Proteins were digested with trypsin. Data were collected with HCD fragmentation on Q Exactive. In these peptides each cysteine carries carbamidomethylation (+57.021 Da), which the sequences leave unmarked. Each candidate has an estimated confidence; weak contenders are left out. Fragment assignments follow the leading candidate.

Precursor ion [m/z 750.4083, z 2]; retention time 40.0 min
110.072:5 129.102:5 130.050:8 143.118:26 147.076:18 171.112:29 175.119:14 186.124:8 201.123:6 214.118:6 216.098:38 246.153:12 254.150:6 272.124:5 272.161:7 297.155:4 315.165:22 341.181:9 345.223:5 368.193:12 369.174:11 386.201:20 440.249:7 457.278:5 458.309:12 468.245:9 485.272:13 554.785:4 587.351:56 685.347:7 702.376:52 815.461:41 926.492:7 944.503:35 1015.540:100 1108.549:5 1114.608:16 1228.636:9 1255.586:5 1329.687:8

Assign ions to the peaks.
143.118 a2 | 171.112 b2 | 175.119 y1 | 186.124 internal NV-CO | 201.123 internal VT | 214.118 internal NV | 216.098 internal TN | 246.153 y2 | 254.150 b3-H2O | 272.161 b3 | 297.155 internal VTN-H2O | 315.165 internal VTN | 345.223 y3 | 368.193 b4-H2O | 369.174 b4-NH3 | 386.201 b4 | 457.278 a5 | 458.309 y4 | 468.245 b5-NH3 | 485.272 b5 | 587.351 y5 | 685.347 b7 | 702.376 y6 | 815.461 y7 | 926.492 y8-H2O | 944.503 y8 | 1015.540 y9 | 1114.608 y10 | 1228.636 y11 | 1329.687 y12

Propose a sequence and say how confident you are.
AVTNVAELN(deam)ELVAR
Conf.: near certain, 99%

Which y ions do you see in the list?
y1, y2, y3, y4, y5, y6, y7, y8, y9, y10, y11 and y12.

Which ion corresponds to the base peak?
That's y9 at m/z 1015.540, in other words the last 9 residues (AELNELVAR), charge 1+.

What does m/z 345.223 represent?
The annotation at m/z 345.223 is y3, which stands for the last 3 residues (VAR), charge 1+.

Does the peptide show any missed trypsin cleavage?
Count: 0.